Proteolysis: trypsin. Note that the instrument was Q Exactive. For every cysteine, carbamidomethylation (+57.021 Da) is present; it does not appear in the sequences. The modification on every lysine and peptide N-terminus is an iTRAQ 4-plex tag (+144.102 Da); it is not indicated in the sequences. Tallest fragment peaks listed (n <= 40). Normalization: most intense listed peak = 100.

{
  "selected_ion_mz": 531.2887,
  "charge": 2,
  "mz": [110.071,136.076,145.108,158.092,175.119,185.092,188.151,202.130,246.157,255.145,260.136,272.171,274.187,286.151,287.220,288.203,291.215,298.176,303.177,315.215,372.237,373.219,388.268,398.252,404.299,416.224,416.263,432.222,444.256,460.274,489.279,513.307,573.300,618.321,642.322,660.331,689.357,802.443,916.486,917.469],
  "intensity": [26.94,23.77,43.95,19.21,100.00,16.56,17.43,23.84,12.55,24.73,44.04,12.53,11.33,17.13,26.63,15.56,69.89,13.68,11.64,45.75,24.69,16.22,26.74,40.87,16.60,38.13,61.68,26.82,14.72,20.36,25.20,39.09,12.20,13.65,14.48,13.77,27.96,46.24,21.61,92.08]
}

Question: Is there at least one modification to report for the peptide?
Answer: No modifications to list.

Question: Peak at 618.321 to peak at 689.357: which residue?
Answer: Gap: 71.036 | Match: alanine (A) | Residue mass: 71.037

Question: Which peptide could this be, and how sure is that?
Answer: DLAESVQR (prob. 0.99)

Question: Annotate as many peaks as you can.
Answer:
145.108	tag ion
158.092	y1-NH3
175.119	y1
260.136	b1
286.151	y2-NH3
303.177	y2
373.219	b2
416.263	a3
444.256	b3
489.279	y4
573.300	b4
618.321	y5
642.322	b5-H2O
660.331	b5
689.357	y6
802.443	y7